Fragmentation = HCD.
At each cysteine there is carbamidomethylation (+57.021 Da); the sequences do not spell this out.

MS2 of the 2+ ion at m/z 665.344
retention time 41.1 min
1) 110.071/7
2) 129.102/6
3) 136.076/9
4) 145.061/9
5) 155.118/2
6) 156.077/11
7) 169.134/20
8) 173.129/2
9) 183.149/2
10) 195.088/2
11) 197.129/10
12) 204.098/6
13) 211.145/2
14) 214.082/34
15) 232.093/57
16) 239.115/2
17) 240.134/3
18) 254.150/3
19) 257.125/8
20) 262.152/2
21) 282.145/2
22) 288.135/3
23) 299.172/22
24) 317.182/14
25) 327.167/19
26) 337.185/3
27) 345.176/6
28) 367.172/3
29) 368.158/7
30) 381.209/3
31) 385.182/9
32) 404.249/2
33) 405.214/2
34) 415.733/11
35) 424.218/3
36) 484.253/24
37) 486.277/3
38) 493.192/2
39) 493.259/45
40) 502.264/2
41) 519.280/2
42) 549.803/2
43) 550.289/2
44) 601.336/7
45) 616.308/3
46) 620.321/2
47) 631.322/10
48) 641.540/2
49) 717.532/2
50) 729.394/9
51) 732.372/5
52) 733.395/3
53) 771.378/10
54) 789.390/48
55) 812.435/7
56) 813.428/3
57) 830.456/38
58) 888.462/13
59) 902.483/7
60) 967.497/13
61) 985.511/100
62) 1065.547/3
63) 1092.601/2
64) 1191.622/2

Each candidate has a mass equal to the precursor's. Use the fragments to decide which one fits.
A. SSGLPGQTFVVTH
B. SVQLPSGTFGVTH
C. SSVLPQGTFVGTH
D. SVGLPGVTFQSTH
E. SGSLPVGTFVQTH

Result: E, SGSLPVGTFVQTH.

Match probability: 0.99
What each peak is:
- 985.511: y(9)
- 232.093: b(3)
- 789.390: y(7)
- 493.259: y(9)++
- 214.082: b(3)-H2O
- 484.253: y(4)
- 169.134: internal PV-CO
- 327.167: b(4)-H2O
- 317.182: a(4)
- 888.462: y(8)
- 967.497: y(9)-H2O
- 156.077: y(1)
- 197.129: internal PV
- 631.322: y(5)
- 771.378: y(7)-H2O
- 385.182: y(3)
- 145.061: b(2)
- 257.125: y(2)
- 368.158: y(3)-NH3
- 110.071: imm H
- 601.336: internal PVGTFV
- 345.176: b(4)
- 204.098: a(3)
- 732.372: y(6)
- 254.150: internal PVG
- 367.172: y(3)-H2O
- 424.218: b(5)-H2O
- 502.264: internal PVGTF
- 239.115: y(2)-H2O
- 549.803: y(10)++
- 183.149: internal LP-CO
- 211.145: internal LP
- 405.214: internal VGTF